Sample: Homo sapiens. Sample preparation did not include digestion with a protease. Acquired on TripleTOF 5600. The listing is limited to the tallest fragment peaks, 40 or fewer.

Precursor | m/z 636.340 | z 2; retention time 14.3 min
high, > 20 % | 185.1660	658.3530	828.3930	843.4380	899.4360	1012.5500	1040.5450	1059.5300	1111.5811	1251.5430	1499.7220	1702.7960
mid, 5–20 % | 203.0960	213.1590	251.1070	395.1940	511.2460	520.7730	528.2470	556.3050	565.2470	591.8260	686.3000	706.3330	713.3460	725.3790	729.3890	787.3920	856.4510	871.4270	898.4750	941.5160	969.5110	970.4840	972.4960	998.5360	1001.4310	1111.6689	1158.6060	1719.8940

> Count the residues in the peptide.
Residues: 14.

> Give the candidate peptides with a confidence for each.
LVSENAGRAAAAAA - 0.99

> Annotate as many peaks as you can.
y8 = 658.3530, y9 = 729.3890, y10 = 843.4380, y11 = 972.4960, y12 = 1059.5300, y13 = 1158.6060, b2 = 213.1590, b9 = 898.4750, b10 = 969.5110, b11 = 1040.5450, b11++ = 520.7730, b12 = 1111.5811, b12++ = 556.3050, b13++ = 591.8260, a2 = 185.1660, a10 = 941.5160, a11 = 1012.5500

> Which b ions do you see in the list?
b2, b9, b10, b11, b12 and b13.

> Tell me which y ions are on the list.
y8, y9, y10, y11, y12 and y13.